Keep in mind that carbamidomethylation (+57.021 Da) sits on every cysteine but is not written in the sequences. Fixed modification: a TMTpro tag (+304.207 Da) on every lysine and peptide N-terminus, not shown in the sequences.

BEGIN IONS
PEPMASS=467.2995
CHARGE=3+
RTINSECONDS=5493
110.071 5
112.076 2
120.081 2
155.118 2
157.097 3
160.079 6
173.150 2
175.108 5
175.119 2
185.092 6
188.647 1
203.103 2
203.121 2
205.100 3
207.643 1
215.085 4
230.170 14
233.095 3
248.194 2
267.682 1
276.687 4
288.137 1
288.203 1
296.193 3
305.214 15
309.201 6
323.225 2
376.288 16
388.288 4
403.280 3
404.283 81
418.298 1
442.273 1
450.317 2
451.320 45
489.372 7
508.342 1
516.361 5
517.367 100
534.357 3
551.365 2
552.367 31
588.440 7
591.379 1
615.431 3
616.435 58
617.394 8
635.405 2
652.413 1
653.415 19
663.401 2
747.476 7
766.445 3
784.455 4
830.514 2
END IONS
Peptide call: VIVMTTK
Match confidence: 0.99
Alternatives: n/a
Modifications: only the fixed ones | Calculated monoisotopic mass: 1398.8766 Da | Intensity explained: 82% | Bonds covered: 6 of 6 | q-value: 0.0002 | Measured neutral mass: 1398.877 Da
Peak annotations:
int. TT-CO 175.108
int. TT-H2O 185.092
int. TT 203.103
int. MT-CO 205.100
int. MT-H2O 215.085
int. MT 233.095
y2-H2O^2 267.682
y2^2 276.687
cleaved tag 305.214
a1 376.288
b1 404.283
y1 451.320
a2 489.372
b2 517.367
y2-H2O 534.357
y2 552.367
a3 588.440
b3 616.435
y3-H2O 635.405
y3 653.415
b4 747.476
y4-H2O 766.445
y4 784.455
b5-H2O 830.514

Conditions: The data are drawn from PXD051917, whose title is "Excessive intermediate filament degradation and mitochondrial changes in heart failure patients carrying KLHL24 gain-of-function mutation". organism=Homo sapiens. Digested with trypsin. Fragment spectra were generated by HCD and measured on Orbitrap Exploris 480.